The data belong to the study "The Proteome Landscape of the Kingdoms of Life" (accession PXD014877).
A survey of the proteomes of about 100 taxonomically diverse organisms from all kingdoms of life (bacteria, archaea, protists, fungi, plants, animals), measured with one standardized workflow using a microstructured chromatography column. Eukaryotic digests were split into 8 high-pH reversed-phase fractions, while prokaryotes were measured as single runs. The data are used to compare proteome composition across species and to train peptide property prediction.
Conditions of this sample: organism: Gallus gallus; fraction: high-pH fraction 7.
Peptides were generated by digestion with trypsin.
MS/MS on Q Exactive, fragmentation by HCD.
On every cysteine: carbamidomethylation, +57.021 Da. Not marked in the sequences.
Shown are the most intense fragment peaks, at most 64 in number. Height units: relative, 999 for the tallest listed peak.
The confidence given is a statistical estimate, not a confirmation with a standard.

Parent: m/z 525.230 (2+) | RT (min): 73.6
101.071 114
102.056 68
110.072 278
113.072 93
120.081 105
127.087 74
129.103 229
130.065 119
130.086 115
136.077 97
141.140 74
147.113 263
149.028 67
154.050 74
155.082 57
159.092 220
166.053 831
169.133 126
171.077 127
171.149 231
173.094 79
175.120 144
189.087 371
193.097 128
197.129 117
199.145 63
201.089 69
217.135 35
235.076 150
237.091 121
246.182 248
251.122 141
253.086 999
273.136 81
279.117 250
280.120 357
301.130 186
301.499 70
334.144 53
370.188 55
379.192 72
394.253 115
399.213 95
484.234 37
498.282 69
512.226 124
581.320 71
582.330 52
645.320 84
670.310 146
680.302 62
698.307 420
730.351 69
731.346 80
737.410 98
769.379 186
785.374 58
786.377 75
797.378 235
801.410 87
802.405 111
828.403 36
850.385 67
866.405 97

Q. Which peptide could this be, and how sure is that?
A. HYGPGWVSM(ox)
Estimated probability: 0.99

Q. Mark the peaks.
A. 166.053 y_1, 253.086 y_2, 301.130 b_2, 512.226 b_5, 698.307 b_6, 797.378 b_7, 102.056 y_1-CH4SO, 189.087 y_2-CH4SO, 235.076 y_2-H2O, 334.144 y_3-H2O, 273.136 a_2, 484.234 a_5, 670.310 a_6, 769.379 a_7, 110.072 imm(H), 136.077 imm(Y), 159.092 imm(W)

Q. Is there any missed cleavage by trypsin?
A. No, none.

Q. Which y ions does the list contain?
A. y1 and y2.

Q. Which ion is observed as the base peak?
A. m/z 253.086 = y_2; the last 2 residues (SM), charge 1+.